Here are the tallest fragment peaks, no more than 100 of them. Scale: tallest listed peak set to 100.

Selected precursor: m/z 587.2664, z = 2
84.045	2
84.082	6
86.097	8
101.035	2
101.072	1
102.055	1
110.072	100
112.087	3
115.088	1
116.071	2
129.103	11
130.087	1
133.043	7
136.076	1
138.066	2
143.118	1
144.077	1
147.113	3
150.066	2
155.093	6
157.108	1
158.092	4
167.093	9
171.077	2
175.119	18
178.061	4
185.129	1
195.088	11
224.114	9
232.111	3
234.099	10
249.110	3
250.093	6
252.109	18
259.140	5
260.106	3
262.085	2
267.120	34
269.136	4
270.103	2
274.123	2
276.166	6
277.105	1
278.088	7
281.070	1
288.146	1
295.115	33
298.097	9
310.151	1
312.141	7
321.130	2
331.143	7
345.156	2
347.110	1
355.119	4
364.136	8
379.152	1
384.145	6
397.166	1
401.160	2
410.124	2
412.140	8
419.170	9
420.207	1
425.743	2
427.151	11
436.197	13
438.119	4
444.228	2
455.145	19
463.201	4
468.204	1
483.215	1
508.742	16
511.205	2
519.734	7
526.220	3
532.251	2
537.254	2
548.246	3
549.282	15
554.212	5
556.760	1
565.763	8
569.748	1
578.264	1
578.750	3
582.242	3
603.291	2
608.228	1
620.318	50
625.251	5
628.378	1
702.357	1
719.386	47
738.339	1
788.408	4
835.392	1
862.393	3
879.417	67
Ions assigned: 86.097 = Imm-L/I, 101.035 = b1, 110.072 = Imm-H, 112.087 = Imm-R-NH3, 133.043 = Imm-C(cam), 157.108 = y1-H2O, 158.092 = y1-NH3, 167.093 = internal-GH-CO, 175.119 = y1, 185.129 = internal-AL, 195.088 = internal-GH, 232.111 = internal-C(+57.02)V-CO, 259.140 = y2-NH3, 260.106 = internal-C(+57.02)V, 262.085 = internal-C(+57.02)T, 267.120 = a3, 270.103 = internal-HC(+57.02)-CO, 274.123 = internal-LC(+57.02), 276.166 = y2, 277.105 = b3-H2O, 295.115 = b3, 298.097 = internal-HC(+57.02), 331.143 = internal-C(+57.02)VA, 345.156 = internal-ALC(+57.02), 355.119 = internal-GHC(+57.02), 397.166 = internal-HC(+57.02)V, 419.170 = y3-NH3, 427.151 = a4, 436.197 = y3, 444.228 = internal-C(+57.02)VAL, 455.145 = b4, 468.204 = internal-HC(+57.02)VA, 508.742 = y8++, 526.220 = a5, 532.251 = y4-NH3, 537.254 = y9++, 549.282 = y4, 554.212 = b5, 578.264 = parent-H2O++, 578.750 = parent-NH3++, 603.291 = y5-NH3, 620.318 = y5, 625.251 = b6, 702.357 = y6-NH3, 719.386 = y6, 738.339 = b7, 862.393 = y7-NH3, 879.417 = y7
Rank 1: (+43.01)-GGHC(+57.02)VALC(+57.02)TR
Confidence in the match: secure, 99%
PTMs: carbamylation on the N-terminus, carbamidomethylation on C4 and carbamidomethylation on C8; Error: +0.3 ppm; Explained intensity: 75%; Bonds covered: 9 of 9; Source protein: Bone marrow proteoglycan (PRG2, P13727); Position in protein: 194-203; Order not fixed by the main ion series: none

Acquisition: The sample was sourced from Homo sapiens. The sample: material: lung tissue; clinical group: lung squamous cell carcinoma tumor; method: label-free LC-MS/MS, Q Exactive, basic reversed-phase fractionation; fraction: bRPLC fraction 06. Proteolysis was carried out with trypsin. Fragmentation was done with HCD.